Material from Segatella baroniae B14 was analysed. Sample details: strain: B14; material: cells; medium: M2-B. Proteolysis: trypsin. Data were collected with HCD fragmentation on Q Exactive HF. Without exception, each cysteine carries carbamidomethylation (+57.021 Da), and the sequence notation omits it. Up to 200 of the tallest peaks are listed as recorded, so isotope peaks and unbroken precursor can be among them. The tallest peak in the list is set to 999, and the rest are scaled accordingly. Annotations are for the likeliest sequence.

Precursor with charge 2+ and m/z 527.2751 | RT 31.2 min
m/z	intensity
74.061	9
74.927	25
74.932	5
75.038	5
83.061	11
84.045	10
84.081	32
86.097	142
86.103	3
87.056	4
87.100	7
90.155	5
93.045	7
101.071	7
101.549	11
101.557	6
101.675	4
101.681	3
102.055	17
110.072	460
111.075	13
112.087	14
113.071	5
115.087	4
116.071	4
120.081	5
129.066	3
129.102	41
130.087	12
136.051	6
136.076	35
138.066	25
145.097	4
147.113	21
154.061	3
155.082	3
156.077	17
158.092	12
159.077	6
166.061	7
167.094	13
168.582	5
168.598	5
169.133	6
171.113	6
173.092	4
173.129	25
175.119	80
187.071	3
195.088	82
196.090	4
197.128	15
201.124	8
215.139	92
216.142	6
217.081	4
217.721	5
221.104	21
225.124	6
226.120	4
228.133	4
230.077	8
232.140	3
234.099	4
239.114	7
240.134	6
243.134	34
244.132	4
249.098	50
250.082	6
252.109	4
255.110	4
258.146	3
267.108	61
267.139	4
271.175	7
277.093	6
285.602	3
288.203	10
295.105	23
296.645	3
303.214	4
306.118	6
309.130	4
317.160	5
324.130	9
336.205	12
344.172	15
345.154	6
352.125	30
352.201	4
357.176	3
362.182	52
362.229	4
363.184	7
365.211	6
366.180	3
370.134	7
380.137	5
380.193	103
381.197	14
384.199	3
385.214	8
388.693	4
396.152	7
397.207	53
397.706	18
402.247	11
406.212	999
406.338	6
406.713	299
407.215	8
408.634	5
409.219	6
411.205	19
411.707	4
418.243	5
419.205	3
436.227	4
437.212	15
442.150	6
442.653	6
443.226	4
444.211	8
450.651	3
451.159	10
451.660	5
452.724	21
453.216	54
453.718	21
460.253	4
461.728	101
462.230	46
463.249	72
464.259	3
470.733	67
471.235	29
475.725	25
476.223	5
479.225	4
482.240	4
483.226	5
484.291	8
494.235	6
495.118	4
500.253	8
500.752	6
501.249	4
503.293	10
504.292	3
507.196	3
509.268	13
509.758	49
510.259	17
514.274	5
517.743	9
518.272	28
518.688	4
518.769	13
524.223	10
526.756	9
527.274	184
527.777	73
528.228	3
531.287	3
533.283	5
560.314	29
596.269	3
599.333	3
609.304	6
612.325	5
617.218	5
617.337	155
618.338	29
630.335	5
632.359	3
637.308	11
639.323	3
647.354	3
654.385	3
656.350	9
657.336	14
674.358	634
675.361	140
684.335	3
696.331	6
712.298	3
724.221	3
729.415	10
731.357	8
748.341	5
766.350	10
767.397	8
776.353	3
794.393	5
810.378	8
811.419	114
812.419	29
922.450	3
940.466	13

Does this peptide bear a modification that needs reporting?
No, nothing to report.

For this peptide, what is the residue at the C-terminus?
R (arginine).

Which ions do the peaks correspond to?
175.119 y1 +R; 288.203 y2 +I; 402.247 y3 +N; 503.293 y4 +T; 560.314 y5 +G; 617.337 y6 +G; 674.358 y7 +G; 811.419 y8 +H; 406.212 y8++; 940.466 y9 +E; 470.733 y9++; 243.134 b2 +LE; 380.193 b3 +H; 437.212 b4 +G; 494.235 b5 +G; 766.350 b8 +GTN; 158.092 y1-NH3; 271.175 y2-NH3; 656.350 y7-H2O; 657.336 y7-NH3; 794.393 y8-NH3; 397.207 y8-H2O++; 922.450 y9-H2O; 461.728 y9-H2O++; 225.124 b2-H2O; 362.182 b3-H2O; 419.205 b4-H2O; 748.341 b8-H2O; 215.139 a2; 352.201 a3; 409.219 a4; 518.272 prec-H2O++; 527.274 prec++; 159.077 int. GT; 167.094 int. HG-CO; 195.088 int. HG; 228.133 int. NI; 239.114 int. EH-CO; 249.098 int. EH-H2O; 252.109 int. HGG; 267.108 int. EH; 306.118 int. EHG-H2O; 309.130 int. HGGG; 324.130 int. EHG; 74.061 T immonium; 84.045 E-H2O immonium; 86.097 L/I immonium; 87.056 N immonium; 102.055 E immonium; 110.072 H immonium; 112.087 R-NH3 immonium; 87.100 L/I immonium isotope; 111.075 H immonium isotope; 196.090 int. HG isotope; 216.142 a2 isotope; 363.184 b3-H2O isotope; 381.197 b3 isotope; 397.706 y8-H2O++ isotope; 406.713 y8++ isotope; 407.215 y8++ 2nd isotope; 462.230 y9-H2O++ isotope; 471.235 y9++ isotope; 504.292 y4 isotope; 518.769 prec-H2O++ isotope; 527.777 prec++ isotope; 618.338 y6 isotope; 675.361 y7 isotope; 812.419 y8 isotope

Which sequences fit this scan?
LEHGGGTNIR
Confidence: firm

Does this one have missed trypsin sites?
Zero.

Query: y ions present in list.
y1, y2, y3, y4, y5, y6, y7, y8 and y9.